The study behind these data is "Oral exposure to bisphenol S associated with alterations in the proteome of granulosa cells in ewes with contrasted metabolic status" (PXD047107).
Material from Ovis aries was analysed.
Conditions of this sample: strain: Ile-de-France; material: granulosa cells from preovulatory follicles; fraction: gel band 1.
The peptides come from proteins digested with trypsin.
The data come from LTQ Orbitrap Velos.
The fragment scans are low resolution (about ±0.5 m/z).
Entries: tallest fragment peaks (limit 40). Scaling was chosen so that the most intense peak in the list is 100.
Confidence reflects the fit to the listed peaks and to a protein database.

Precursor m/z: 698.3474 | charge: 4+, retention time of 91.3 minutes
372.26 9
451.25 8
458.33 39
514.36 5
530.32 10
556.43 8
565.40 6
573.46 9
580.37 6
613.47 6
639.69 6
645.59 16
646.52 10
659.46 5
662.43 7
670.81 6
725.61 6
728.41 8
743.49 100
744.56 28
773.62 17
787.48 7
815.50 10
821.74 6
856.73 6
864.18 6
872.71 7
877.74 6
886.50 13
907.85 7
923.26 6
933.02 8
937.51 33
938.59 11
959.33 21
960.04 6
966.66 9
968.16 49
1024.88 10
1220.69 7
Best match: QINQFDLSGNVITSSEYLPTLWVK plus a calcium ion in place of two protons (+37.947 Da), site not determined (40%)
Neutral mass: 2789.360 Da
Explained peaks: y6++ = 372.26; b6-H2O = 728.41; y6 = 743.49; y6 iso1 = 744.56; y7 = 856.73; b16++ = 886.50; y16++ = 923.26; b17-H2O++ or b17-NH3++ = 959.33; y17++ = 966.66; b17++ = 968.16; b18++ = 1024.88